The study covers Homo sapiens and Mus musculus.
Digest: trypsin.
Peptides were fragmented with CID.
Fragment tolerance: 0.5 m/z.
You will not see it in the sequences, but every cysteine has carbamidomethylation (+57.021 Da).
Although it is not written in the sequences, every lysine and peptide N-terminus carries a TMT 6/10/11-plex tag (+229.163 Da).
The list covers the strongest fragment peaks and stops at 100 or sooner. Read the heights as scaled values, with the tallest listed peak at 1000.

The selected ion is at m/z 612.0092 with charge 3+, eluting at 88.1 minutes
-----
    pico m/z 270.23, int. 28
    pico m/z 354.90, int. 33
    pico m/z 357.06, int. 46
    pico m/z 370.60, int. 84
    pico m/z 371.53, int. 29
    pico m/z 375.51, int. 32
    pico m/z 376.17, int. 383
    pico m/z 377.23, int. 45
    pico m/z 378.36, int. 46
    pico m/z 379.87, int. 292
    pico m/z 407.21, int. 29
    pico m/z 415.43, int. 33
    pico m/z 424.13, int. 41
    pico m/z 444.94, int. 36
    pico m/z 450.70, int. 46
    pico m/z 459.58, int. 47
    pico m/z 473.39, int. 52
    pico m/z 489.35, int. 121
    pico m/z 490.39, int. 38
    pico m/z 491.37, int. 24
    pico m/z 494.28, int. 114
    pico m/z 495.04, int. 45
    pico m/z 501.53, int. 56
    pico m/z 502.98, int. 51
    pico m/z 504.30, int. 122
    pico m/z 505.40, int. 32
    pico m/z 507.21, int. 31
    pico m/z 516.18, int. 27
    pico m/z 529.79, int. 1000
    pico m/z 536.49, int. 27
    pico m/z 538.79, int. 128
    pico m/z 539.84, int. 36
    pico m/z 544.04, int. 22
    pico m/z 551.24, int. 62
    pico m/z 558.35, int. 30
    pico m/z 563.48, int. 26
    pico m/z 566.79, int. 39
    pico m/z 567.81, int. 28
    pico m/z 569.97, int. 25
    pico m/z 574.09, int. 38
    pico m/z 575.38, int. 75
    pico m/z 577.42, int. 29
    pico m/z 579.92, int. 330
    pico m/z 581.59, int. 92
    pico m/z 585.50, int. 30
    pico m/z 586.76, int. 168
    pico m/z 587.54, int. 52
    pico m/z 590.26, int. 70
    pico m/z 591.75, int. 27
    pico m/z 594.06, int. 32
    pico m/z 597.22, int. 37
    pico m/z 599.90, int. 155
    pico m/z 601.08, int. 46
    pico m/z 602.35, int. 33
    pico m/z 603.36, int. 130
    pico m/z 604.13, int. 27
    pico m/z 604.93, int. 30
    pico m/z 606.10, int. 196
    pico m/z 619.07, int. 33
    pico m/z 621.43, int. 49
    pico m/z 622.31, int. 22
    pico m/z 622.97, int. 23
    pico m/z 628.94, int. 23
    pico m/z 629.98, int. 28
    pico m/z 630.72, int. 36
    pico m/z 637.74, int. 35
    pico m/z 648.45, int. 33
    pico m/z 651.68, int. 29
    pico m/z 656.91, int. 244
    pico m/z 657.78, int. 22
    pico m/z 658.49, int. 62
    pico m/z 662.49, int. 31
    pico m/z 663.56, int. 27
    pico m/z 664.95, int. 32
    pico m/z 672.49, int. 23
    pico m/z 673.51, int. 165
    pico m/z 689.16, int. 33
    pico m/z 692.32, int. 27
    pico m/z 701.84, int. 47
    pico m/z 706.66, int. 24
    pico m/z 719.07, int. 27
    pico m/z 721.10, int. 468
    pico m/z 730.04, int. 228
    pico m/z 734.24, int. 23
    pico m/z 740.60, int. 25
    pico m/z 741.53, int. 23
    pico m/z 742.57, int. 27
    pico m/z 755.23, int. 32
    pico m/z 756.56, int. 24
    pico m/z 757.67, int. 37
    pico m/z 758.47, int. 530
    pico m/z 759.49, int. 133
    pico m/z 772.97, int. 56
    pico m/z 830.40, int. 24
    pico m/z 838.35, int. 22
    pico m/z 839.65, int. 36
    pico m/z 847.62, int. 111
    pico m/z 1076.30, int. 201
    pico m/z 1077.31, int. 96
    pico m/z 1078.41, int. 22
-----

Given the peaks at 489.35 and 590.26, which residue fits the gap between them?
Delta = 100.91; match: threonine (T) (residue mass 101.05).

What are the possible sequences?
VSDGMQASAPATLK, high

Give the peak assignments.
376.17 (y1) | 377.23 (y1 M+1) | 379.87 (y5(2+)) | 489.35 (y2) | 490.39 (y2 M+1) | 494.28 (y8(2+) or b8-H2O(2+)) | 529.79 (b9-H2O(2+)) | 538.79 (b9(2+)) | 590.26 (y3) | 606.10 (parent-H2O(3+)) | 673.51 (b12(2+)) | 721.10 (b13-H2O(2+)) | 730.04 (b13(2+)) | 758.47 (y5) | 759.49 (y5 M+1) | 1076.30 (b9) | 1077.31 (b9 M+1)

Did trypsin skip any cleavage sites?
There are none.

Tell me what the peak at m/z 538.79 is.
The ion at m/z 538.79 is b9(2+), corresponding to the first 9 residues (VSDGMQASA), charge 2+.

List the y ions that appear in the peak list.
y1, y2, y3 and y5.